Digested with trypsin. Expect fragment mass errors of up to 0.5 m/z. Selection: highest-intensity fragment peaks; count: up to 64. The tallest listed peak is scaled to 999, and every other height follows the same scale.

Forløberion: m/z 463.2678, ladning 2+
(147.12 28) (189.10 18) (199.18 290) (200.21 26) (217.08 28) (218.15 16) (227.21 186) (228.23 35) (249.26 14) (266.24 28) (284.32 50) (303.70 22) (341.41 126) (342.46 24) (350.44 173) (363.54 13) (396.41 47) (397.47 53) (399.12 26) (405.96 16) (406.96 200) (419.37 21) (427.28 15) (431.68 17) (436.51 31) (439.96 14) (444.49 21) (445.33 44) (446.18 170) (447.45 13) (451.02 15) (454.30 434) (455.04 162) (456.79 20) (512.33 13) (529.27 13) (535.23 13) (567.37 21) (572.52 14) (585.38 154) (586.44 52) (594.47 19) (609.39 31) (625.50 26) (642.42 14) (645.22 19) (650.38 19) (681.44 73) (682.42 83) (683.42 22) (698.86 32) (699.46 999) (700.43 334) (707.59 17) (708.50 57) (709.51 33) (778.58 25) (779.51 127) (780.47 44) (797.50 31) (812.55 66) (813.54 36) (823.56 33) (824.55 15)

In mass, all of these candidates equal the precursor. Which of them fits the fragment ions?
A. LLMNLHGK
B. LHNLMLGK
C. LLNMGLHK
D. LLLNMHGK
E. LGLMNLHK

Chosen: C (LLNMGLHK). Per candidate, the matched b and y ions number 11 for A, 5 for B, 14 for C, 11 for D and 8 for E.

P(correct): 0.99
Peak annotations: 147.12 is y1, 199.18 is a2, 227.21 is b2, 266.24 is y2-H2O, 284.32 is y2, 341.41 is b3, 350.44 is y6(2+), 397.47 is y3, 406.96 is y7(2+), 585.38 is y5, 586.44 is y5 M+1, 625.50 is b6-NH3, 681.44 is y6-H2O, 682.42 is y6-NH3, 683.42 is y6-NH3 M+1, 699.46 is y6, 700.43 is y6 M+1, 779.51 is b7, 780.47 is b7 M+1, 812.55 is y7, 813.54 is y7 M+1